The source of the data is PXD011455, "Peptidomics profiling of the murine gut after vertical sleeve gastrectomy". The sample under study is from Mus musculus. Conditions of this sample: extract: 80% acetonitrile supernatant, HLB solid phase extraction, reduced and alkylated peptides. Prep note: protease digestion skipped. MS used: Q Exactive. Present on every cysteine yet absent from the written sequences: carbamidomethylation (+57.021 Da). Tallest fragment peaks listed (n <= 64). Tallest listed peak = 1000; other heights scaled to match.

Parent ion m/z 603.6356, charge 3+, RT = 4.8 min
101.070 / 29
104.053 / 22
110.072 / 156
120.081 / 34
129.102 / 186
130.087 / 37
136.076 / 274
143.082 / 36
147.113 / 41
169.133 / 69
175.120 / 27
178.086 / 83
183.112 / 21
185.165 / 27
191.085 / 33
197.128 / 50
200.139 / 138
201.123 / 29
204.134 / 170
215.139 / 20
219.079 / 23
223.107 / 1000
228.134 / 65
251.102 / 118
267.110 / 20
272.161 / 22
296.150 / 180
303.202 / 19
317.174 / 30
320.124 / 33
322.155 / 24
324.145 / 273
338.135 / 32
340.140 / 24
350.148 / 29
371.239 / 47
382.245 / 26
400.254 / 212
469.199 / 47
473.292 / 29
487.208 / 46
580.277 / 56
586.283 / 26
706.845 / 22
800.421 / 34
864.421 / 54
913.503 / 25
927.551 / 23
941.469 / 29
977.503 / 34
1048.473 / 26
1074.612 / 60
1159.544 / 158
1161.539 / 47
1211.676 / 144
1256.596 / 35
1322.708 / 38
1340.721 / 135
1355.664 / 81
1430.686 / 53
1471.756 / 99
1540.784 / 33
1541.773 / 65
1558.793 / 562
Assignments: y1+ +K (147.113), y2+ +G (204.134), y3+ +V (303.202), y4+ +P (400.254), y8+ (927.551), y9+ +F (1074.612), y10+ +H (1211.676), y11+ +E (1340.721), y12+ +M (1471.756), y13+ +S (1558.793), b2+ +SY (251.102), b3+ +S (338.135), y1-H2O+ (129.102), y1-NH3+ (130.087), y4-H2O+ (382.245), y11-H2O+ (1322.708), y13-H2O+ (1540.784), y13-NH3+ (1541.773), b3-H2O+ (320.124), a2+ (223.107), int PV-CO (169.133), int SM-CO (191.085), int PV (197.128), int SM (219.079), int EH (267.110), Imm-M (104.053), Imm-H (110.072), Imm-F (120.081), Imm-Y (136.076)
Putative IDs:
  SYSMEHFRWGKPVGK (99%)
Modified residues: none
Chemical formula: C83H121N23O21S
Calculated monoisotopic mass: 1807.8828 Da
Error: +1.2 ppm
Cleavages seen: 10 of 14
Measured neutral mass: 1807.885 Da